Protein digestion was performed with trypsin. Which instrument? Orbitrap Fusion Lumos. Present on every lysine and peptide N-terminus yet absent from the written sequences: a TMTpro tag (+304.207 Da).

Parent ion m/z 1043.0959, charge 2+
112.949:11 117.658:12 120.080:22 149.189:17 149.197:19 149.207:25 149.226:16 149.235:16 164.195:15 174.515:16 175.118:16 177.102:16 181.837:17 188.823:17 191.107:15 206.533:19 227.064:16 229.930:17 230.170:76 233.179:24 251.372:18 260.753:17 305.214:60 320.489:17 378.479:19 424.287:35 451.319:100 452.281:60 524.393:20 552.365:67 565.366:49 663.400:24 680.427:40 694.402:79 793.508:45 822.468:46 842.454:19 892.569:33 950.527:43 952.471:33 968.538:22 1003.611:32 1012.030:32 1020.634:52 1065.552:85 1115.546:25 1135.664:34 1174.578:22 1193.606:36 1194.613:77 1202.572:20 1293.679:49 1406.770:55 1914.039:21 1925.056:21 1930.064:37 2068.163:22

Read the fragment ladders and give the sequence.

Precursor neutral mass is 2084.177 Da (m/z 1043.0959, charge state 2+).

The y ions, taken from the C-terminus, build up from water plus a proton (19.018):
y1 451.319: +432.301 = K(+304.21)
y2 552.365: +101.046 = T
y3 680.427: +128.062 = Q
y4 793.508: +113.081 = L/I
y5 892.569: +99.061 = V
y6 1020.634: +128.065 = Q
y7 1135.664: +115.030 = a gap consistent with D
How far from the last y ion to MH+? 949.52 = residues not identified by this step

b series (read from the N-terminus; start 1.007, a proton):
b1 452.281: +451.274 = F with the terminal +304.21
b2 565.366: +113.085 = L/I
b3 694.402: +129.036 = E
b4 822.468: +128.066 = Q
b5 950.527: +128.059 = Q
b6 1065.552: +115.025 = a gap consistent with D
b7 1193.606: +128.054 = Q

Combined: FLEQQ(115.025 Da)QVLQTK. These steps give only the mass of each gap. Any L could be I.

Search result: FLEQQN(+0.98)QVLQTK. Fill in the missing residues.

115.025 Da is N(+0.98), whose residues add up to 115.027.
Its calculated mass is 2084.176 Da, and the precursor gives 2084.177.

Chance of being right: 99%
Fragment annotation: 451.319 [y1+], 552.365 [y2+], 680.427 [y3+], 793.508 [y4+], 892.569 [y5+], 1020.634 [y6+], 1135.664 [y7+], 452.281 [b1+], 565.366 [b2+], 694.402 [b3+], 822.468 [b4+], 950.527 [b5+], 1065.552 [b6+], 1193.606 [b7+], 663.400 [y3-NH3+], 1003.611 [y6-NH3+], 424.287 [a1+], 120.080 [imm F], 305.214 [whole tag]